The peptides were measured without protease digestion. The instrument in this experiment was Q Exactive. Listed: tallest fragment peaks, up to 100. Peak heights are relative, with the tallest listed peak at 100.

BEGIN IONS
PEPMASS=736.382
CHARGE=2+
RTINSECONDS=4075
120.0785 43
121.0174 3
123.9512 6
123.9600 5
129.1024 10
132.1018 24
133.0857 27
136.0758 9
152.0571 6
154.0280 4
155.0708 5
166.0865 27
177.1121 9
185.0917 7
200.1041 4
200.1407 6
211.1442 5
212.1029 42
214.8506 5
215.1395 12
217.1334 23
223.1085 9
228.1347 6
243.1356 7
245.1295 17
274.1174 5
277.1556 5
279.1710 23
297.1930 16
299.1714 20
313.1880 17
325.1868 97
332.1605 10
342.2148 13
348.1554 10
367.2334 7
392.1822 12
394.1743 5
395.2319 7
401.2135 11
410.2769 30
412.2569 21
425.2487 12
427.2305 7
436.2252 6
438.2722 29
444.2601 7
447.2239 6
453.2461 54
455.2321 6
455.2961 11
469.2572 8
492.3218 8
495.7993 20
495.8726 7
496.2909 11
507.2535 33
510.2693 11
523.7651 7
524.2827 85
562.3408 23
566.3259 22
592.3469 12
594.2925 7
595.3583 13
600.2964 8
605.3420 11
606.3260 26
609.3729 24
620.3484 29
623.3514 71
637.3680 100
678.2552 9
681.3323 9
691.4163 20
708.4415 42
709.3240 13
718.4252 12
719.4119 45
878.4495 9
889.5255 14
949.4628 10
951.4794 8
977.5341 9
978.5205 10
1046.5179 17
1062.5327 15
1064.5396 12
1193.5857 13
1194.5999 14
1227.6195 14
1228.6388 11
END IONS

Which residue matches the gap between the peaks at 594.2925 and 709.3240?
The residue matching the gap of 115.0315 is aspartate (D), residue mass 115.0269.

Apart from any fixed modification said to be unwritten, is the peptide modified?
No reportable modification.

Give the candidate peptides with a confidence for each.
FPSYVDKNLELF (prob. 99%)

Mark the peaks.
[(120.08, "imm F"), (136.08, "imm Y"), (166.09, "y1"), (217.13, "a2"), (245.13, "b2"), (279.17, "y2"), (332.16, "b3"), (523.77, "b9-H2O(2+)"), (594.29, "b5"), (709.32, "b6"), (878.45, "y7"), (977.53, "y8"), (1046.52, "b9-H2O"), (1064.54, "b9"), (1193.59, "b10"), (1227.62, "y10")]

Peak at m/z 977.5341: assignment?
m/z 977.5341, ion y8, the last 8 residues (VDKNLELF), charge 1+.